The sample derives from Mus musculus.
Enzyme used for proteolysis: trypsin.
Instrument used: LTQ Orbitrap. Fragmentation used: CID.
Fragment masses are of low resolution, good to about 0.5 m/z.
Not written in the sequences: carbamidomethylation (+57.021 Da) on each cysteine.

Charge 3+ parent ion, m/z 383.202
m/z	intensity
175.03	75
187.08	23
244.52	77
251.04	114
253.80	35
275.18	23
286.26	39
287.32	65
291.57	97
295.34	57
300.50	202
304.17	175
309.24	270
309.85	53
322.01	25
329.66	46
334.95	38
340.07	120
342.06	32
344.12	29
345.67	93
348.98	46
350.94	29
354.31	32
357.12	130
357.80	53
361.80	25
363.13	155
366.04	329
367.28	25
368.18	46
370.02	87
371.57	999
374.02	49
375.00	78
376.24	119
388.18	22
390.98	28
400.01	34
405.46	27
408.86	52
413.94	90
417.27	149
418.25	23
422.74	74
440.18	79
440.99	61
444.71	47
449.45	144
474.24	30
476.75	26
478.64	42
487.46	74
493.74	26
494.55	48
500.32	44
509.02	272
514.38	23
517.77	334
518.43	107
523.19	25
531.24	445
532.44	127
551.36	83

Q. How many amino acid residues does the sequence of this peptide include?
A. The peptide is 9 residues long.

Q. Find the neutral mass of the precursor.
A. It is 1146.584 Da, since (m/z − 1.00728) × 3 gives that value.

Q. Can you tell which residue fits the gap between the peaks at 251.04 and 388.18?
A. Between the peaks lies a gap of 137.14, matching histidine (H), for which the residue mass is 137.06.

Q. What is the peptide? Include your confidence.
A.
* LHHTQNLER (very high)

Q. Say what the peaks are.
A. [(175.03, "y1"), (251.04, "b2"), (304.17, "y2"), (309.24, "b5++"), (345.67, "y8+++"), (357.12, "b6-H2O++"), (366.04, "b6++"), (388.18, "b3"), (413.94, "b7-H2O++"), (417.27, "y3"), (418.25, "y3 iso1"), (449.45, "y7++"), (517.77, "y8++"), (531.24, "y4")]

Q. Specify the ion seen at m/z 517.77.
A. The ion y8++ gives the peak at m/z 517.77; it corresponds to the last 8 residues (HHTQNLER), charge 2+.